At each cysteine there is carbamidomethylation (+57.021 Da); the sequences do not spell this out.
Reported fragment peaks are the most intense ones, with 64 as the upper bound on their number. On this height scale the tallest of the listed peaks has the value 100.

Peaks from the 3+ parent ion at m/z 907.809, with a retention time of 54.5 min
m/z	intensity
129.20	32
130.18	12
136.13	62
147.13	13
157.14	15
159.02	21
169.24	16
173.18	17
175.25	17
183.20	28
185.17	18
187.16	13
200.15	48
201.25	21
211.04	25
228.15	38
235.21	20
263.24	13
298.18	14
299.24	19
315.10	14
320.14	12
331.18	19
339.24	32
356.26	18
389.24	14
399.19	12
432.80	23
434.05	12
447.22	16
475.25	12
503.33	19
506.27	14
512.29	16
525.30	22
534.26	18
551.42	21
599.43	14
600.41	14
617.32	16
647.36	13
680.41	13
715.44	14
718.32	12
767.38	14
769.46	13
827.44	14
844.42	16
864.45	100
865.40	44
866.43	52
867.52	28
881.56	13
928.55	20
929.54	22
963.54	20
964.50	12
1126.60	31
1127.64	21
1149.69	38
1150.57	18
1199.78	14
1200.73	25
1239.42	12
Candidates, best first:
1) NIAGFLVEPIQGEAGVYVPSEGYLAK, 99%
Formula: C126H193N29O38; Monoisotopic mass: 2720.4061 Da; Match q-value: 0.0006; Measured neutral mass: 2720.405 Da; Order not shown by the fragments: N1-I2, L6-V7, P9-V16, G22-Y23, L24-A25
Marked peaks: y1-H2O 129.20, imm Y 136.13, y1 147.13, a2 or y2-H2O 200.15, b2 228.15, b3 299.24, y3 331.18, b4-NH3 339.24, b4 356.26, y8(2+) 432.80, a5 475.25, b5 503.33, y5 551.42, y6 680.41, b7 715.44, y7 767.38, b8-NH3 827.44, b8 844.42, y8 864.45, y8 13C 865.40, b18(2+) 929.54, y9 963.54, y9 13C 964.50, y10 1126.60, y10 13C 1127.64

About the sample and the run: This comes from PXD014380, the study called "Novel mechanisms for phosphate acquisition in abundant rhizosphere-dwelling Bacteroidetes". Source species: Flavobacterium sp. 316. The sample: strain: DSM2064 (UW101); treatment: phosphate deplete; dose: 50 µM KH2PO4; medium: Minimal A medium with glucose. The sample was digested using trypsin. Measurements were performed with Orbitrap Fusion ETD as the instrument. The fragment scans are low resolution (about ±0.5 m/z).